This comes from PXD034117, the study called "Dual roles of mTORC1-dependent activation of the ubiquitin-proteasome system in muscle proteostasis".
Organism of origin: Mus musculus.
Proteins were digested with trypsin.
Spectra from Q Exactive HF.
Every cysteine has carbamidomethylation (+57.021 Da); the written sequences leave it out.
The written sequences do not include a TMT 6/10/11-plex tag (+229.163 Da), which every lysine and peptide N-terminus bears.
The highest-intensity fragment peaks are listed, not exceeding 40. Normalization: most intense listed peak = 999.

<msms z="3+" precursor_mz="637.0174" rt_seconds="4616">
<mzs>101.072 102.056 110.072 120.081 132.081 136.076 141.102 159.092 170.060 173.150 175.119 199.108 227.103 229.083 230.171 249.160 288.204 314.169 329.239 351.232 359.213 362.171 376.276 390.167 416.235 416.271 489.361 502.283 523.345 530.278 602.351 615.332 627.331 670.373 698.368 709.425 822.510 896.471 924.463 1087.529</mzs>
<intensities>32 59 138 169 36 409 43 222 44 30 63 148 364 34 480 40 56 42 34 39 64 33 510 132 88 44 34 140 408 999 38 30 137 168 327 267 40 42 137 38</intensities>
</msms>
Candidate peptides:
1. EGNPAPEYIWFK, 99%
PTMs: only the fixed ones | Theoretical neutral mass: 1908.0187 Da | From protein: Junctional adhesion molecule B (Jam2, Q9JI59) | Location: 160-171 | Order not shown by the fragments: P6-E7
Assignments: b_3 530.278; y_1 376.276; cleaved tag 230.171; Imm-Y 136.076; y_2 523.345; int. PE 227.103; b_5 698.368; y_3 709.425; Imm-W 159.092; Imm-F 120.081; a_5 670.373; int. PE-CO 199.108; a_3 502.283; b_7 924.463; b_4 627.331; int. PEY 390.167; b_2 416.235; b_1 359.213; Imm-E 102.056; a_7 896.471; y_4 822.510; b_8 1087.529